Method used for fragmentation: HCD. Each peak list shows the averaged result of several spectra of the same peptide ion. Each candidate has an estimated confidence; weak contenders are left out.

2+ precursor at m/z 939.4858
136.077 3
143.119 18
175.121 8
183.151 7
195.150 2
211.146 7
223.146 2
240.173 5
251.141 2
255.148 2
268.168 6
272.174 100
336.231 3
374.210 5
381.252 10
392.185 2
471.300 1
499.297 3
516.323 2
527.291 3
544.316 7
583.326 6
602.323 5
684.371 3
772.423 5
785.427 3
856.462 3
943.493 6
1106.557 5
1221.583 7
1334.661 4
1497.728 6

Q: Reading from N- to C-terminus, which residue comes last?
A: Arginine (R).

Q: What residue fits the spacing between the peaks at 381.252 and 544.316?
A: With a residue mass of 163.063, tyrosine (Y) matches the gap of 163.064.

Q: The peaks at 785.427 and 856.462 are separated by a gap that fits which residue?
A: The step is 71.035; alanine (A) has residue mass 71.037 and matches it.

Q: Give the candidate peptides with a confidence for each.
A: (cam)-LPIYLDYSATTPVDPR (prob. 0.99)

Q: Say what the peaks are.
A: 136.077 is imm. Y, 143.119 is a1, 175.121 is y1, 183.151 is internal PI-CO, 211.146 is internal PI, 240.173 is a2, 255.148 is y2-NH3, 268.168 is b2, 272.174 is y2, 374.210 is internal PIY, 381.252 is b3, 392.185 is internal YLD, 516.323 is a4, 544.316 is b4, 583.326 is y5, 602.323 is internal PIYLD, 684.371 is y6, 772.423 is b6, 785.427 is y7, 856.462 is y8, 943.493 is y9, 1106.557 is y10, 1221.583 is y11, 1334.661 is y12, 1497.728 is y13

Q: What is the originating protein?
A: Cysteine desulfurase IscS (iscS, P0A6B7), residues 3 to 18.

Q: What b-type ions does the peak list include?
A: b2, b3, b4 and b6.

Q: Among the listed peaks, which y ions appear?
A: y1, y2, y5, y6, y7, y8, y9, y10, y11, y12 and y13.